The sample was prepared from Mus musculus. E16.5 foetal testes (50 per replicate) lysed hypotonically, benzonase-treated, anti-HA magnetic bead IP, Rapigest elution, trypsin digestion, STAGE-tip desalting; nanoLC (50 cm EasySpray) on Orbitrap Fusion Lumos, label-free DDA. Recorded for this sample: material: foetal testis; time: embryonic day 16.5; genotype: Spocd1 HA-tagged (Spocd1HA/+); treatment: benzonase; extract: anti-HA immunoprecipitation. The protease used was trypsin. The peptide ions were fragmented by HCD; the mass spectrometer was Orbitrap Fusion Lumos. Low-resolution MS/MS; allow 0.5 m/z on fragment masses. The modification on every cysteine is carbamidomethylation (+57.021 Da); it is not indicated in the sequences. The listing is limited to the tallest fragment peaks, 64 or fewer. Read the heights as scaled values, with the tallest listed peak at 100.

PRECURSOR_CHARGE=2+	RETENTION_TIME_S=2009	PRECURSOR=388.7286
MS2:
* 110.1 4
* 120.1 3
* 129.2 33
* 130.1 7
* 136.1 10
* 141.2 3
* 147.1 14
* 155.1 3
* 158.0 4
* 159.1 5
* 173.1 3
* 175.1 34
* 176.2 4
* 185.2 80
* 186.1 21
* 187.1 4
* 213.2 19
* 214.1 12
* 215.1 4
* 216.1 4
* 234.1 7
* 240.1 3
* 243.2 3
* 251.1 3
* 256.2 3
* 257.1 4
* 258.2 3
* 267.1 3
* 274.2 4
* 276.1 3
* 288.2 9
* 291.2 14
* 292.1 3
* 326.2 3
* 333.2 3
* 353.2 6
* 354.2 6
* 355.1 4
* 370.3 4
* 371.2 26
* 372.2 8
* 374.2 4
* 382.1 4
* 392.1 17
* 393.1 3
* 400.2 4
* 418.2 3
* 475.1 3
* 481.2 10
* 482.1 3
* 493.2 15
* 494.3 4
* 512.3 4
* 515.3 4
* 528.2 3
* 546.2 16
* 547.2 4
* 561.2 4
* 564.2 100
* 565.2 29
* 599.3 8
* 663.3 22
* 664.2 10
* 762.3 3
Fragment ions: 147.1 y1, 234.1 y2, 291.2 y3, 392.1 y4, 493.2 y5, 564.2 y6, 663.3 y7, 213.2 b2, 129.2 y1-H2O, 216.1 y2-H2O, 374.2 y4-H2O, 475.1 y5-H2O, 546.2 y6-H2O, 185.2 a2, 256.2 a3, 515.3 a6, 393.1 y4 isotope, 494.3 y5 isotope, 565.2 y6 isotope, 664.2 y7 isotope
Peptide: LVATTGSK, 0.99
Modifications: none
Chemical formula: C33H61N9O12
Calculated monoisotopic mass: 775.4440 Da
Error: -1.7 ppm
Explained intensity: 60%
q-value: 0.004
Taxon: Mus musculus